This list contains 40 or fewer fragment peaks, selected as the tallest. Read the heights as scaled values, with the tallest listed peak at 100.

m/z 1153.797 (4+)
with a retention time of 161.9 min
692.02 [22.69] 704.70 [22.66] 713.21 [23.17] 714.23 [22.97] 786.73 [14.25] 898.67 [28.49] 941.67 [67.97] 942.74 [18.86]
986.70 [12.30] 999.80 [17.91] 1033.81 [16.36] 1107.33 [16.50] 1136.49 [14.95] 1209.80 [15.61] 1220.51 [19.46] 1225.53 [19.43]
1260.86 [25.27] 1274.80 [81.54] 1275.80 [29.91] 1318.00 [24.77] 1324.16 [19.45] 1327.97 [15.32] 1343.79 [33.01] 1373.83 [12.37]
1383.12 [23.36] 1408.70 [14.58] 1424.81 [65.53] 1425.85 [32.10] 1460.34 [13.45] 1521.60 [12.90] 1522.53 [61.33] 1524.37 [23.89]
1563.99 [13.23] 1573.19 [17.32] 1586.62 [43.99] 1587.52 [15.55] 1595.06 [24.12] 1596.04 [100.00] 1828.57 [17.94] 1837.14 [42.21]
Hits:
#1 C(cam)DMVDDEELLELVEMEVRDLLSEYDFPGDDVPVVK(carb)GSALK: 30%
#2 anything else: 70%
Precursor neutral mass: 4611.159 Da
Explained peaks: 941.67 -> y9, 1327.97 -> y13, 1424.81 -> y14, 713.21 -> y14 2+, 786.73 -> y15 2+, 1033.81 -> y19 2+, 1107.33 -> b9, 1220.51 -> b10, 1318.00 -> b22 2+, 1521.60 -> b25 2+, 1595.06 -> b26 2+, 942.74 -> y9 isotope, 1425.85 -> y14 isotope

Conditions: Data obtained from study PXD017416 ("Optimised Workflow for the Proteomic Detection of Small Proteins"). Sample from Bacillus subtilis subsp. subtilis str. 168. Conditions of this sample: strain: 168 trp+; material: cells; extract: Lys-C digest; method: LTQ Orbitrap Elite, CID. Ions fragmented via CID. Expect fragment mass errors of up to 0.5 m/z.